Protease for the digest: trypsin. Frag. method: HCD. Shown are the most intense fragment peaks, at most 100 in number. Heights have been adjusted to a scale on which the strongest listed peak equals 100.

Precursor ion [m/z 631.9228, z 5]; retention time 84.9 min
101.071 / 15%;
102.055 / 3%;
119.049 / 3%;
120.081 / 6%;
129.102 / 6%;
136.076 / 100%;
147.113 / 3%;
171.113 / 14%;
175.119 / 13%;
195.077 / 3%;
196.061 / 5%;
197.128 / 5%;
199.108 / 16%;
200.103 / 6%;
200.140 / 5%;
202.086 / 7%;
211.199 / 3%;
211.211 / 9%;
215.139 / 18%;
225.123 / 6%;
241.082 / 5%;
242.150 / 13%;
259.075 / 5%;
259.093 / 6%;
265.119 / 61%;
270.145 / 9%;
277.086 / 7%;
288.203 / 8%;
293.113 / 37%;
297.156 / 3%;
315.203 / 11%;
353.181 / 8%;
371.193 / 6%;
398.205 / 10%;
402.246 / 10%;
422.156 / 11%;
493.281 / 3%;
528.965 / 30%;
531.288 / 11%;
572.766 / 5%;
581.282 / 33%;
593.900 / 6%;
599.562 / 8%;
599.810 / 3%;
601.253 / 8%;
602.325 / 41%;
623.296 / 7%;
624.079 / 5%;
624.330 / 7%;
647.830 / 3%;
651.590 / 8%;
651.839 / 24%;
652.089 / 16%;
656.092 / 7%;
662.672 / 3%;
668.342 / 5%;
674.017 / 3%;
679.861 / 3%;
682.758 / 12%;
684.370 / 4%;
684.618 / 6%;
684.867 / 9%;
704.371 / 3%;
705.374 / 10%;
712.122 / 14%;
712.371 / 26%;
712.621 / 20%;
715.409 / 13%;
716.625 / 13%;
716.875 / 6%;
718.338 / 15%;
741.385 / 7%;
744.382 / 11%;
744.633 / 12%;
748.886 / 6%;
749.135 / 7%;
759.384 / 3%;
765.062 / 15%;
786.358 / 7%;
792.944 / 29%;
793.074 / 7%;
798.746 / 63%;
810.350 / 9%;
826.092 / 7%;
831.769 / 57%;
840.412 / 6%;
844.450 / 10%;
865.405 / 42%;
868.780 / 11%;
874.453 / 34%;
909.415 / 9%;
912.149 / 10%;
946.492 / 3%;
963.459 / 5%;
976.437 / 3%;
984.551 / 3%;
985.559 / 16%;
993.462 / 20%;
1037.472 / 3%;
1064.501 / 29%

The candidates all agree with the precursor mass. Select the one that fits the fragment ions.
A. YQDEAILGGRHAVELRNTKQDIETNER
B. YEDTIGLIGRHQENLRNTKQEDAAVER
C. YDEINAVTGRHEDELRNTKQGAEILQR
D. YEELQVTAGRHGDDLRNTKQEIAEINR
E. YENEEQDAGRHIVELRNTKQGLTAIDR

D, YEELQVTAGRHGDDLRNTKQEIAEINR. Compare the matched b and y ions: 1 for A, 3 for B, 2 for C, 17 for D and 2 for E.

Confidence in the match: 99%
Fragment assignments: 136.076 [imm(Y)], 798.746 [y21+++], 265.119 [a2+], 831.769 [y22+++], 602.325 [y5+], 293.113 [b2+], 874.453 [y23+++], 528.965 [y13+++], 792.944 [y13++], 765.062 [y20+++], 101.071 [imm(Q)], 715.409 [y6+], 175.119 [y1+], 242.150 [internal LQ], 422.156 [b3+], 531.288 [y4+], 844.450 [y7+], 402.246 [y3+], 912.149 [y24+++], 353.181 [internal ELQ-H2O], 741.385 [y19+++], 786.358 [b14++], 371.193 [internal ELQ], 259.093 [internal EE], 241.082 [internal EE-H2O], 102.055 [imm(E)]